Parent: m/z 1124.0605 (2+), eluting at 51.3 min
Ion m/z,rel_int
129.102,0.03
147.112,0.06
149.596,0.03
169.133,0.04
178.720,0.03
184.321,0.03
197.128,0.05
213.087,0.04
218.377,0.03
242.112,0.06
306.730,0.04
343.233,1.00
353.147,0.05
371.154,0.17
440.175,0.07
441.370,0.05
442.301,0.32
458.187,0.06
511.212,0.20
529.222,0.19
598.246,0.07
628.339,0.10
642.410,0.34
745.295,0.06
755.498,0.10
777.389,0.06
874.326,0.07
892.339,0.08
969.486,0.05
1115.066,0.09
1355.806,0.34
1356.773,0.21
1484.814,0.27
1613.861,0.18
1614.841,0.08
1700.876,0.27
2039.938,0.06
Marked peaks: 147.11 = y1, 343.23 = y3, 442.30 = y4, 642.41 = y6, 755.50 = y7, 1484.81 = y14, 1613.86 = y15, 1700.88 = y16, 892.34 = b9, 129.10 = y1-18, 242.11 = b3-18, 371.15 = b4-18, 458.19 = b5-18, 529.22 = b6-18, 745.30 = b8-18, 874.33 = b9-18, 1115.07 = prec-18^2, 169.13 = internal-VP-28, 197.13 = internal-VP
Possible sequences:
  TGTESASEEGDDSLLITVVPVK, 0.90
PTMs: none; Theoretical neutral mass: 2246.1166 Da; Intensity explained: 69%; Cleavages seen: 9 of 21; Protein: Nexilin (NEXN, Q0ZGT2); Position in protein: 156-177; Precursor neutral mass: 2246.106 Da; Order not fixed by the main ion series: T1-A6, G10-L15, T17-V18, P20-V21

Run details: Organism(s): Homo sapiens. Fragmentation technique: HCD.